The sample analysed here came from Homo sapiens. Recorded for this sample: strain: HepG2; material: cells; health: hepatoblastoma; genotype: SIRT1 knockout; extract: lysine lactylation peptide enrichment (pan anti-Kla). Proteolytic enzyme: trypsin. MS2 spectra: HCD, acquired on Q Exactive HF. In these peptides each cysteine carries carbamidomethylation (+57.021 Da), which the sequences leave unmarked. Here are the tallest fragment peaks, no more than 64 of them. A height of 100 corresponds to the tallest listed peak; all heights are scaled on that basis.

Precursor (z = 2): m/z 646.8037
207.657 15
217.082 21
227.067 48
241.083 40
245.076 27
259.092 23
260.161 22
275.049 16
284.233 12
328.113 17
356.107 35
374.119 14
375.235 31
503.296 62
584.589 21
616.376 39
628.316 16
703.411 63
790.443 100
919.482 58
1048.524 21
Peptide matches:
1. EDEESSIQK[+72.0211]R	good, 90%
Modified residues: lactylation on K9; Chemical formula: C51H85N15O24; Theoretical neutral mass: 1291.5892 Da; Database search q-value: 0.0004; Source protein: Chromodomain-helicase-DNA-binding protein 8 (CHD8, Q9HCK8); Protein positions: 565-574; Organism: Homo sapiens
Labelled peaks: 217.082 a2, 227.067 b2-H2O, 241.083 internal EE-H2O, 245.076 b2, 259.092 internal EE, 356.107 b3-H2O, 374.119 b3, 375.235 y2, 503.296 y3, 616.376 y4, 703.411 y5, 790.443 y6, 919.482 y7, 1048.524 y8